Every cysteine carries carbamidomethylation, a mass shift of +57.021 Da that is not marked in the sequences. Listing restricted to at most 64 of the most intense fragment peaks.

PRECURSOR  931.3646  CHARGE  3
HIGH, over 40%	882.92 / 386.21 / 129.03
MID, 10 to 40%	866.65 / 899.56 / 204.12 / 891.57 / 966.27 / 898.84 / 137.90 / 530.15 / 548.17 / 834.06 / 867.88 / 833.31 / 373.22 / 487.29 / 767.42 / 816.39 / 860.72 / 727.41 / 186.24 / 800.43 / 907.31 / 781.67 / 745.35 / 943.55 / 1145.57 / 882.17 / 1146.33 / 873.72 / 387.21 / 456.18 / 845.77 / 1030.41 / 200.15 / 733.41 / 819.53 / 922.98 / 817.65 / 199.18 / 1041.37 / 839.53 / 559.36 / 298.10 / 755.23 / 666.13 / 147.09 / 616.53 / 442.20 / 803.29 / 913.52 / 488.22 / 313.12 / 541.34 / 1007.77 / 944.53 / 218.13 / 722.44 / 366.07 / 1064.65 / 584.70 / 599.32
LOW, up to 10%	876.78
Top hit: AGKPEEDSESSSEESSDS(+79.97)EEETPAAK
Conf.: moderate, 65%
Close rivals: AGKPEEDSESSSEESS(+79.97)DSEEETPAAK, very weak, 15%; AGKPEEDSESSS(+79.97)EESSDSEEETPAAK, very weak, 5%; AGKPEEDSESSSEES(+79.97)SDSEEETPAAK, very weak, 5%
Localization is not certain.
Protein match: Treacle protein (TCOF1, Q13428)
Position in protein: 332-357
Protein's organism: Homo sapiens
Observed mass: 2791.072 Da
Marked peaks, taking the likeliest candidate:
m/z 147.09: y1
m/z 200.15: y2-H2O
m/z 218.13: y2
m/z 386.21: y4
m/z 387.21: y4+i
m/z 487.29: y5
m/z 559.36: b11(2+)
m/z 599.32: y6-NH3
m/z 727.41: b7
m/z 745.35: y7
m/z 882.17: y16(2+)
m/z 882.92: y24-H2O(3+) or b25(3+)
m/z 898.84: parent-H3PO4(3+)
m/z 943.55: b9 or y9-H3PO4
m/z 1030.41: b10
m/z 1041.37: y9
m/z 1145.57: y11-H3PO4

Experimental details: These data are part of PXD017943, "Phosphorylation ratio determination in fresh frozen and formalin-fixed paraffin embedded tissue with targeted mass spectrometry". Species: Homo sapiens. Analysis was carried out on Orbitrap Fusion Lumos. Expect fragment mass errors of up to 0.5 m/z.